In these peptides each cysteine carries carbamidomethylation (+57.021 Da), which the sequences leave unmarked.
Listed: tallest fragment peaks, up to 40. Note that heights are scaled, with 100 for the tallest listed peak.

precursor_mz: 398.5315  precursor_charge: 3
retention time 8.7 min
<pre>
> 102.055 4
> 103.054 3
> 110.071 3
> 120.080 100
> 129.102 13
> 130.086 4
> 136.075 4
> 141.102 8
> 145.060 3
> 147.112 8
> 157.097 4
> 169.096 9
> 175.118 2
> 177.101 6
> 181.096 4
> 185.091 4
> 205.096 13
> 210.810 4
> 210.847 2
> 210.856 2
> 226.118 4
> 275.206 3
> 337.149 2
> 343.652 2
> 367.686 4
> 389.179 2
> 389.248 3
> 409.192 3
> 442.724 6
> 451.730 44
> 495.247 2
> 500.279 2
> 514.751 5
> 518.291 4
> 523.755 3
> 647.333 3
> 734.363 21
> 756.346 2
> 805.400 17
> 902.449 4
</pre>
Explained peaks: 147.112 [y1]; 275.206 [y2]; 389.248 [y3]; 518.291 [y4]; 647.333 [y5]; 734.363 [y6]; 367.686 [y6 2+]; 805.400 [y7]; 902.449 [y8]; 451.730 [y8 2+]; 495.247 [y9 2+]; 523.755 [y10 2+]; 205.096 [b2]; 389.179 [b4]; 129.102 [y1-H2O]; 130.086 [y1-NH3]; 500.279 [y4-H2O]; 442.724 [y8-H2O 2+]; 514.751 [y10-H2O 2+]; 177.101 [a2]; 141.102 [PA-CO internal]; 145.060 [GS internal]; 157.097 [SP-CO internal]; 169.096 [PA internal]; 185.091 [SP internal]; 102.055 [imm(E)]; 120.080 [imm(F)]
Candidate: FGSPASEENKK
Certainty: 99%
Modifications: none; Mass error: +0.2 ppm; Share of listed intensity explained: 89%; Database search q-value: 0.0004; Source protein: SAP domain-containing ribonucleoprotein-like (LOC116306151, A0A6P8IY28); Protein positions: 147-157

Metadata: Source species: Actinia fragacea. Sample details: extract: SDT buffer protein extract, trypsin digest. Cleaved with trypsin. The instrument used was Q Exactive HF.